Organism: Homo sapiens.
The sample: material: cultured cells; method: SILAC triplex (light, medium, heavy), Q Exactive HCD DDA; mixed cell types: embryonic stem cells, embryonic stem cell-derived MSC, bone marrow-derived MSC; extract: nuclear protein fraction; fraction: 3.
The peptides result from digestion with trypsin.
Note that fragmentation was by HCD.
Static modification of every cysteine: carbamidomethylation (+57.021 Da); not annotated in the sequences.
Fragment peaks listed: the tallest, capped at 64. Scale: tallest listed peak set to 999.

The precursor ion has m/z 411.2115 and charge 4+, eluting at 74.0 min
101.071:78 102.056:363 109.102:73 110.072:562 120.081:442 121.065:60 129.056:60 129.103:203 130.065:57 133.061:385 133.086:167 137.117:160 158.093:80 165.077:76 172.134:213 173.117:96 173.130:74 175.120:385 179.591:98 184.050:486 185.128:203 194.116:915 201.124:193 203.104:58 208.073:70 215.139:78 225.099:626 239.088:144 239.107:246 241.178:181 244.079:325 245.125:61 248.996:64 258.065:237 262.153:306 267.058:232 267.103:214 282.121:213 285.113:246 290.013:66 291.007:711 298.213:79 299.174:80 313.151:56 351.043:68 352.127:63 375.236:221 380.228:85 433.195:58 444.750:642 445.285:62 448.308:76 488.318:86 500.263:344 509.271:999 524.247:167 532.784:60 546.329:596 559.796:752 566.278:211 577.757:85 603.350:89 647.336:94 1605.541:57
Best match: SHGEITEERDILSR
Estimated probability: 99%
Not ruled out: -
Elemental formula: C67H112N22O26
Theoretical neutral mass: 1640.8118 Da
Precursor error: +3.1 ppm
Matched intensity: 44%
Source protein: Calcium-binding and coiled-coil domain-containing protein 1 (CALCOCO1, Q9P1Z2)
Location: 208-221
Taxon: Homo sapiens
Observed mass: 1640.817 Da
Marked peaks:
101.071 78 n/a
102.056 363 immonium E
109.102 73 n/a
110.072 562 immonium H
120.081 442 n/a
121.065 60 n/a
129.056 60 n/a
129.103 203 n/a
130.065 57 n/a
133.061 385 n/a
133.086 167 n/a
137.117 160 n/a
158.093 80 y1-NH3
165.077 76 n/a
172.134 213 n/a
173.117 96 n/a
173.130 74 int. LS-CO
175.120 385 y1
179.591 98 n/a
184.050 486 n/a
185.128 203 n/a
194.116 915 n/a
201.124 193 int. LS
203.104 58 n/a
208.073 70 n/a
215.139 78 int. IT
225.099 626 b2
239.088 144 n/a
239.107 246 n/a
241.178 181 n/a
244.079 325 n/a
245.125 61 y2-NH3
248.996 64 n/a
258.065 237 n/a
262.153 306 y2
267.058 232 n/a
267.103 214 n/a
282.121 213 b3
285.113 246 n/a
290.013 66 n/a
291.007 711 n/a
298.213 79 n/a
299.174 80 n/a
313.151 56 b6 2+
351.043 68 n/a
352.127 63 n/a
375.236 221 y3
380.228 85 y6 2+
433.195 58 n/a
444.750 642 y7 2+
445.285 62 n/a
448.308 76 n/a
488.318 86 y4
500.263 344 y8-H2O 2+
509.271 999 y8 2+
524.247 167 b5
532.784 60 n/a
546.329 596 n/a
559.796 752 y9 2+
566.278 211 n/a
577.757 85 b10 2+
603.350 89 y5
647.336 94 n/a
1605.541 57 n/a